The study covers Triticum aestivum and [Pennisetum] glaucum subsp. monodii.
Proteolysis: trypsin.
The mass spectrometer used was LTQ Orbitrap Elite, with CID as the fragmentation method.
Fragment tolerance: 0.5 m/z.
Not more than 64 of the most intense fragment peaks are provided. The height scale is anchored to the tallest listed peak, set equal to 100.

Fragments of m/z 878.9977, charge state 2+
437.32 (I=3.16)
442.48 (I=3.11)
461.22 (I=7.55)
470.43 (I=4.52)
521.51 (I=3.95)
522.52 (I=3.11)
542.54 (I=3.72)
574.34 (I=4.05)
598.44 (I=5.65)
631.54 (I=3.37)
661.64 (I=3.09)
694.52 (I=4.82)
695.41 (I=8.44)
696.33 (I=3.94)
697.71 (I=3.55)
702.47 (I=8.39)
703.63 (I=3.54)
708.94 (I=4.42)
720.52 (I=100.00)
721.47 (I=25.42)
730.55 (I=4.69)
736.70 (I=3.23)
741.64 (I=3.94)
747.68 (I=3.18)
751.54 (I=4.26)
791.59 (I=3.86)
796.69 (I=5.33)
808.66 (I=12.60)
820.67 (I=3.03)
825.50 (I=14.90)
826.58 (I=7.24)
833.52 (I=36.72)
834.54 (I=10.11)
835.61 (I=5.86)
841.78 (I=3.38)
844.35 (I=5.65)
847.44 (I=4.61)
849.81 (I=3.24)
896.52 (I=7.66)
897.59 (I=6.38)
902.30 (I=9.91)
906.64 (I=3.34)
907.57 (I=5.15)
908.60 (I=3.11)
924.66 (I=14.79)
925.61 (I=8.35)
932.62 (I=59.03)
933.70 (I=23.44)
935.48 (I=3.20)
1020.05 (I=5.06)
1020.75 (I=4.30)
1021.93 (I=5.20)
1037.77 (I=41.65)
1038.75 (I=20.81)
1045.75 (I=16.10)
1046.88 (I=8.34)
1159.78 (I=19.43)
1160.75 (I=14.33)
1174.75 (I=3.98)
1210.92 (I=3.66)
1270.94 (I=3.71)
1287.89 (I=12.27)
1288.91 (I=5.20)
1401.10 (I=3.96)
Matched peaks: y6 = 720.52, y7 = 833.52, y8 = 932.62, y9 = 1045.75, y10 = 1159.78, y11 = 1287.89, y13 2+ = 736.70, b5 = 470.43, b6 = 598.44, b8 = 825.50, b9 = 924.66, b10 = 1037.77, y6-H2O = 702.47, b7-H2O = 694.52, b7-NH3 = 695.41, b8-NH3 = 808.66, b9-H2O = 906.64, b9-NH3 = 907.57, b10-NH3 = 1020.75, b7-NH3 M+1 = 696.33, y6-H2O M+1 = 703.63, y6 M+1 = 721.47, b8 M+1 = 826.58, y7 M+1 = 834.54, b9-NH3 M+1 = 908.60, b9 M+1 = 925.61, y8 M+1 = 933.70, b10 M+1 = 1038.75, y9 M+1 = 1046.88, y10 M+1 = 1160.75, y11 M+1 = 1288.91
Rank 1: VGEALQNIVIPTFDIK
Confidence in the match: 99%
Modifications: none; Elemental formula: C81H133N19O24; Calculated mass: 1755.9771 Da; Precursor mass error: +2.1 ppm; Explained intensity: 78%; Cleavages seen: 7 of 15; Order not fixed by the main ion series: V1-E3, A4-L5, P11-K16